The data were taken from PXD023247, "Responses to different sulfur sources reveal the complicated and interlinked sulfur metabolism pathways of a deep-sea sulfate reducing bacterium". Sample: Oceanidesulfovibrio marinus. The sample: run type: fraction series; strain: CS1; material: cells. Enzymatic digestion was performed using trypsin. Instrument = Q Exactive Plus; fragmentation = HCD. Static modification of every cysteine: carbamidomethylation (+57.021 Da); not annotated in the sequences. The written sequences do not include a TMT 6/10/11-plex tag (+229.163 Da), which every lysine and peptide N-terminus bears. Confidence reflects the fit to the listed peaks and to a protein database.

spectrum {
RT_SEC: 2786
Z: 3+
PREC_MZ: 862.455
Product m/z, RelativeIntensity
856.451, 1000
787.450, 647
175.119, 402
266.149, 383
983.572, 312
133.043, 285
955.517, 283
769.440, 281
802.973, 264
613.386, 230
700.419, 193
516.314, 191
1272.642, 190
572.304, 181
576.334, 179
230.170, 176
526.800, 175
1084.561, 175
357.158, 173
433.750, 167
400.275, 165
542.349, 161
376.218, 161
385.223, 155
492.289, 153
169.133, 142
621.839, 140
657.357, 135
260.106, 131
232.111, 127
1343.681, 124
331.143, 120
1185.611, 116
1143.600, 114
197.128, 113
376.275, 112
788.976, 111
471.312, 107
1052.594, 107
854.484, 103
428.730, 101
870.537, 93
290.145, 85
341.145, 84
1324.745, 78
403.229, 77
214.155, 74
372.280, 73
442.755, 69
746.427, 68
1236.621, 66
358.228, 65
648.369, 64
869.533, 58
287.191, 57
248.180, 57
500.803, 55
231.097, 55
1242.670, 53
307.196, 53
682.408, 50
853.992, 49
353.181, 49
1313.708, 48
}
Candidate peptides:
1. QIAASSPVCVASTEVPQDLLDR | 99%
Theoretical neutral mass: 2584.3370 Da
Intensity explained: 65%
Backbone bonds with an ion: 18 of 21
Protein's organism: Oceanidesulfovibrio marinus
Specificity: one end was not made by the enzyme
Assignments: 175.119 (y1), 290.145 (y2), 403.229 (y3), 516.314 (y4), 856.451 (y7), 428.730 (y7^2), 955.517 (y8), 1084.561 (y9), 1185.611 (y10), 1272.642 (y11), 1343.681 (y12), 358.228 (b1), 471.312 (b2), 542.349 (b3), 613.386 (b4), 700.419 (b5), 787.450 (b6), 983.572 (b8), 1143.600 (b9), 1242.670 (b10), 1313.708 (b11), 385.223 (y3-H2O), 682.408 (b5-H2O), 769.440 (b6-H2O), 169.133 (int. PV-CO), 197.128 (int. PV), 231.097 (int. TE), 232.111 (int. VC-CO), 260.106 (int. VC), 331.143 (int. CVA), 341.145 (int. PQD), 357.158 (int. PVC), 133.043 (imm C(cam)), 230.170 (whole tag)